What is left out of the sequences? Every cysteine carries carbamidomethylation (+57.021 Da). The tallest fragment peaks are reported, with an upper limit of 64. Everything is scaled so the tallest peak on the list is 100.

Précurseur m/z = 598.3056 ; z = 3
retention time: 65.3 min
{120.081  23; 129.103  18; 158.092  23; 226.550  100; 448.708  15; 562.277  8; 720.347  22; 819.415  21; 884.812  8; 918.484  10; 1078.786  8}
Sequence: NAFDLEGKVVGTIGCGR, 90%
Formula: C76H125N23O25S; Theoretical neutral mass: 1791.8938 Da; Mass error: +0.7 ppm; Bond coverage: 4 of 16; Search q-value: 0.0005; From protein: Formate dehydrogenase (FOMPIDRAFT_1039841, S8G416); Observed mass: 1791.895 Da
Fragment ions: 562.277 is y5 | 720.347 is y7 +GT | 819.415 is y8 +V | 918.484 is y9 +V | 158.092 is a2 | 120.081 is imm. F

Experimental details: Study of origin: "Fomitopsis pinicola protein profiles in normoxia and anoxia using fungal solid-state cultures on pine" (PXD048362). This one is from Fomitopsis pinicola. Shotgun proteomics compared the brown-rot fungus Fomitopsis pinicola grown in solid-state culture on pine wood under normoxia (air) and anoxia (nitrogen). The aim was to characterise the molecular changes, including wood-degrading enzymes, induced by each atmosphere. The digest was prepared with trypsin. Spectrometer: Orbitrap Exploris 480.